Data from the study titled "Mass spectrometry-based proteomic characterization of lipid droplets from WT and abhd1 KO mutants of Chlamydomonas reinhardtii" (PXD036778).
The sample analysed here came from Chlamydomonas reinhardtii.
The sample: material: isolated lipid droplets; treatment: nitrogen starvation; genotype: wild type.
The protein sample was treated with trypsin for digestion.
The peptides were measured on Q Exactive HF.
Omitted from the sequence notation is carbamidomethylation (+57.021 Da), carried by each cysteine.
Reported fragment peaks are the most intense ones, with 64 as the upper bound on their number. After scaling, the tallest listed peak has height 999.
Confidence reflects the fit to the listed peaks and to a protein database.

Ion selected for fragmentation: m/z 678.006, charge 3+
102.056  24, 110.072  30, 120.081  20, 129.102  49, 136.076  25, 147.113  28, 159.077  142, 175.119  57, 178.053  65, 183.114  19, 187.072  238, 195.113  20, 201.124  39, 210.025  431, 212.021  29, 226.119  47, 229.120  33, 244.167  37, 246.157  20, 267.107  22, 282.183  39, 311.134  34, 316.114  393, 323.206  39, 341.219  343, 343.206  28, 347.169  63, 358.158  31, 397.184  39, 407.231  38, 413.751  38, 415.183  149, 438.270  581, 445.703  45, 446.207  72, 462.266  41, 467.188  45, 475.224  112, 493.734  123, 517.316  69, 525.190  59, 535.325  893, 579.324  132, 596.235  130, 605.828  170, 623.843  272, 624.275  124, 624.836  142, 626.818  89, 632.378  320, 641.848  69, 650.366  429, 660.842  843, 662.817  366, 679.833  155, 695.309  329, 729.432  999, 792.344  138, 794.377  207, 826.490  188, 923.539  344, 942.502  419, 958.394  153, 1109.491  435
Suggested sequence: DAEVVEEEHAPPPPPPPPK (confident)
Mods: none
Monoisotopic mass: 2030.9949 Da
Bond coverage: 12 of 18
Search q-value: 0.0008
Source protein: Uncharacterized protein (CHLRE_06g304350v5, A8IN92)
Protein positions: 12-30
Organism: Chlamydomonas reinhardtii
Assignments: 147.113 y1, 244.167 y2, 341.219 y3, 438.270 y4, 535.325 y5, 632.378 y6, 729.432 y7, 826.490 y8, 413.751 y8^2, 923.539 y9, 462.266 y9^2, 187.072 b2, 316.114 b3, 415.183 b4, 1109.491 b10, 129.102 y1-18, 323.206 y3-18, 159.077 a2, 195.113 int PP, 201.124 int EV-28, 229.120 int EV, 467.188 int EEHA, 102.056 immonium E, 110.072 immonium H